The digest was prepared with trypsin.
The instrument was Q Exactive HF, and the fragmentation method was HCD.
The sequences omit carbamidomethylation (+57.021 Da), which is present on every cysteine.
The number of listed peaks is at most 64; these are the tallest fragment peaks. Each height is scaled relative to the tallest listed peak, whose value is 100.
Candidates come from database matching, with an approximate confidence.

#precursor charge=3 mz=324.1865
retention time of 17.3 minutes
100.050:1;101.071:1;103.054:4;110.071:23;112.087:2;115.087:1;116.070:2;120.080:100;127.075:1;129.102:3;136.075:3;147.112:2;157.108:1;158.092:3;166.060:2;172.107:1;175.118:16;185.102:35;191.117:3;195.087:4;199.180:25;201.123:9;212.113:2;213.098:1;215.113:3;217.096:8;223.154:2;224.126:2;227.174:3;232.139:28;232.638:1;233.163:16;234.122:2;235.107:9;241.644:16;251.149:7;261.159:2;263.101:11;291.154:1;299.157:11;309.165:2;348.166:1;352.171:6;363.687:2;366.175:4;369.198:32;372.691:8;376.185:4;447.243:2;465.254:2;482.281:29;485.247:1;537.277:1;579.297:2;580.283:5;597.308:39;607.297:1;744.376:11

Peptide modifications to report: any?
Negative.

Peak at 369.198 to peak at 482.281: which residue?
gap=113.083; residue=leucine or isoleucine (L/I); residue mass=113.084

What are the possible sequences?
LLFDLHGR
Reliability: confident
Lower-ranked matches: none in contention

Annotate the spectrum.
110.071: H immonium | 112.087: R-NH3 immonium | 120.080: F immonium | 157.108: y1-H2O | 158.092: y1-NH3 | 175.118: y1 | 185.102: y3++ | 195.087: internal HG | 199.180: a2 | 215.113: y2-NH3 | 223.154: internal LH-CO | 227.174: b2 | 232.139: y2 | 233.163: internal LF-CO | 235.107: internal FD-CO | 241.644: y4++ | 251.149: internal LH | 261.159: internal LF | 263.101: internal FD | 299.157: y5++ | 352.171: y3-NH3 | 363.687: y6-H2O++ | 366.175: internal DLH | 369.198: y3 | 372.691: y6++ | 376.185: internal LFD | 465.254: y4-NH3 | 482.281: y4 | 579.297: y5-H2O | 580.283: y5-NH3 | 597.308: y5 | 744.376: y6